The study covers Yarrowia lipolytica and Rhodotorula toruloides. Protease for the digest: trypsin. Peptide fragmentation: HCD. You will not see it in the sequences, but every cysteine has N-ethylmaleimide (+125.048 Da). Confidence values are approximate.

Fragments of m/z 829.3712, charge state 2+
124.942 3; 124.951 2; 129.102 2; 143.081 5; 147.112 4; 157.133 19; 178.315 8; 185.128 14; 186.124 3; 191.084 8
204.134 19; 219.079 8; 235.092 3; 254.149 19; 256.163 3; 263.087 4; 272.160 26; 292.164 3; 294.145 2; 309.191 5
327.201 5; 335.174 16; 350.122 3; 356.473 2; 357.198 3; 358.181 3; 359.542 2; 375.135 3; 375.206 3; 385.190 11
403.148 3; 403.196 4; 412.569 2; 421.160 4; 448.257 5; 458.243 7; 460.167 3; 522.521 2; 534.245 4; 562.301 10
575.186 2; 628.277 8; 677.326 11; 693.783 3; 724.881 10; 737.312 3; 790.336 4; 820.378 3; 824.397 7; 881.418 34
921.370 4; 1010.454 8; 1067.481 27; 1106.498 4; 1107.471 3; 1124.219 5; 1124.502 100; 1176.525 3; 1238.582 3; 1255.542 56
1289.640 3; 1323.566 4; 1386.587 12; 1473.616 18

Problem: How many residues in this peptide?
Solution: 16 residues long.

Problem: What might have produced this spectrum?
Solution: ALSMMGGEGFDNLMGK (very high, 99%)

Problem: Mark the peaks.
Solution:
  129.102 y1-H2O
  147.112 y1
  157.133 a2
  185.128 b2
  186.124 y2-H2O
  191.084 internal SM-CO
  204.134 y2
  219.079 internal SM
  235.092 internal MM-CO
  254.149 b3-H2O
  263.087 internal MM
  272.160 b3
  335.174 y3
  350.122 internal SMM
  375.135 internal MGGE
  375.206 a4
  385.190 b4-H2O
  403.196 b4
  448.257 y4
  534.245 b5
  562.301 y5
  628.277 y12++
  677.326 y6
  737.312 y14++
  824.397 y7
  881.418 y8
  1010.454 y9
  1067.481 y10
  1106.498 y11-H2O
  1107.471 y11-NH3
  1124.502 y11
  1255.542 y12
  1323.566 b13
  1386.587 y13
  1473.616 y14

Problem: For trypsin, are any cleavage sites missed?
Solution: No site was missed.

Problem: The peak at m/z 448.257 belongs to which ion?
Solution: The ion y4 accounts for m/z 448.257: the last 4 residues (LMGK), charge 1+.